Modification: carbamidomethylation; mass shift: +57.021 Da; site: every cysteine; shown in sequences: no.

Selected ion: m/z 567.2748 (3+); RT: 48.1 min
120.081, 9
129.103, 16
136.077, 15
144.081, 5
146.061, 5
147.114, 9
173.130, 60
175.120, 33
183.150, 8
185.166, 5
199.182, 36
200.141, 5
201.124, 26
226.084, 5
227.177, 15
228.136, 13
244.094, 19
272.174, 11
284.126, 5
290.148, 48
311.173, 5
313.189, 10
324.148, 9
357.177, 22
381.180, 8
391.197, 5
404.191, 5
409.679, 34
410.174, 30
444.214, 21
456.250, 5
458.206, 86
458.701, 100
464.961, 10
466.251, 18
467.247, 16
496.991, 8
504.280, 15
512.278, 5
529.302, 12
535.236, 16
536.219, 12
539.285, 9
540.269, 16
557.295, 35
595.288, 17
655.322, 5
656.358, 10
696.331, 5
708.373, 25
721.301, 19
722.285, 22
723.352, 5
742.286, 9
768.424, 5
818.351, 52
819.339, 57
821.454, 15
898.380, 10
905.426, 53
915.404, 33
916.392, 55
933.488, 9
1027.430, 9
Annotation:
- 175.120: y(1) +R
- 290.148: y(2) +D
- 536.219: y(4) +MN(deam)
- 722.285: y(6) +GE
- 819.339: y(7) +P
- 410.174: y(7)++
- 916.392: y(8) +P
- 458.701: y(8)++
- 201.124: b(2) +SL
- 444.214: b(4) +EN
- 557.295: b(5) +I
- 898.380: y(8)-H2O
- 1027.430: y(9)-NH3
- 539.285: b(5)-H2O
- 540.269: b(5)-NH3
- 173.130: a(2)
- 529.302: a(5)
- 200.141: int(NI-CO)
- 226.084: int(EN-H2O)
- 228.136: int(NI)
- 244.094: int(EN)
- 284.126: int(PGE)
- 357.177: int(LEN)
- 381.180: int(PPGE)
- 456.250: int(ENIV)
Hits:
1. SLENIVQPPGEMN(deam)DR (98%)
Modifications: deamidation on N13; Chemical formula: C70H114N20O27S; Monoisotopic mass: 1698.7883 Da; Cleavages seen: 9 of 14; Protein's organism: Homo sapiens; Residues the ladder does not order: S1-L2, E3-N4, V6-Q7, G10-E11, M12-N13

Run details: Sample from Homo sapiens. The digestion used trypsin. The method of fragmentation was HCD.